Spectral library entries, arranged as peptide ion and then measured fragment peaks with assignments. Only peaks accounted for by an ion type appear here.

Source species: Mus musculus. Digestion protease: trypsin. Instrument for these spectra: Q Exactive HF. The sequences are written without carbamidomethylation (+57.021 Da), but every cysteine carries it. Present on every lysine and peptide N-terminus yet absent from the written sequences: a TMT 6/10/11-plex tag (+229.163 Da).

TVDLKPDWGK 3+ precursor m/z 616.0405
230.170 999 intact tag
303.223 84 a1
331.218 169 b1
376.276 179 y1
402.292 31 a2
430.287 57 b2
433.298 128 y2
508.331 90 b5++
545.313 432 b3
614.372 219 b7++
619.377 330 y3
651.402 30 y7++
658.396 108 b4
683.429 53 internal DLKP
831.456 333 y5
Match confidence: 99%